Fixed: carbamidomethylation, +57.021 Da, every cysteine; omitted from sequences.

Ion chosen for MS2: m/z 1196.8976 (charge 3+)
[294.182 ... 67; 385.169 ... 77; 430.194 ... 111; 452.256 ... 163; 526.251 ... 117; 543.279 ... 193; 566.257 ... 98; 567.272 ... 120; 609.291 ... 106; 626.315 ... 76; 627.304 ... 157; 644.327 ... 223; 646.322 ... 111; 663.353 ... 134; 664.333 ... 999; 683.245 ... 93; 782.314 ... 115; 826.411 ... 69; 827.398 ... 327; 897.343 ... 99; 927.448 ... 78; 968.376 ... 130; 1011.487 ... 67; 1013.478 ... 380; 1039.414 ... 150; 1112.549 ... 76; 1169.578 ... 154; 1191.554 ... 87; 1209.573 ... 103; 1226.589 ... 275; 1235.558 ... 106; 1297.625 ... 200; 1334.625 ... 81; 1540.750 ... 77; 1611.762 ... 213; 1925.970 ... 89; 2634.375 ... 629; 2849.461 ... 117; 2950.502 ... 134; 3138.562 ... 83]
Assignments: {"y2": 294.182, "b4": 430.194, "y4": 452.256, "b5-NH3": 526.251, "b5": 543.279, "internal PADPAN": 566.257, "y5": 567.272, "b6-H2O": 626.315, "b6-NH3": 627.304, "b6": 644.327, "y6-H2O": 646.322, "y6": 664.333, "y7": 827.398, "b9": 927.448, "y8": 1013.478, "y9": 1112.549, "y10": 1169.578, "b12": 1209.573, "y11": 1226.589, "y12": 1297.625, "y15": 1611.762}
Ranked matches:
- SVENITPADPANPDSIEQVANEAGGVWYPN(deam)SAFK | probable, 90%
PTMs: deamidation on N30; Molecular formula: C158H234N40O56; Matched intensity: 63%; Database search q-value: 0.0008; Source protein: Biotin carboxylase (SMACR_09567, A0A8S8ZG96); Protein's organism: Sordaria macrospora; Precursor neutral mass: 3587.671 Da; Residues the ladder does not order: S1-N4, P7-D9, P10-N12, P13-V19, A20-E22, S31-A32, F33-K34

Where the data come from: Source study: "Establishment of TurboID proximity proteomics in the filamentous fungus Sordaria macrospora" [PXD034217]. The biological material was derived from Sordaria macrospora. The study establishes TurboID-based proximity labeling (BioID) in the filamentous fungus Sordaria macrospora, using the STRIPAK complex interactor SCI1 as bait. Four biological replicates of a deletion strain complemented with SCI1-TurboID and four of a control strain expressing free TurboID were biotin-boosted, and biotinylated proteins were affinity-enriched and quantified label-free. Recorded for this sample: material: mycelium; medium: Sordaria Westergaard's medium with 50 nM biotin and 40 mg/L arginine; time: 4 days growth; treatment: biotin boost 10 µM, 30 min; extract: biotin affinity purification (Strep-Tactin). Proteolysis: trypsin. Acquisition instrument: Q Exactive HF. The peak lists were processed by MaxQuant, which moves fragments of known charge to their 1+ m/z.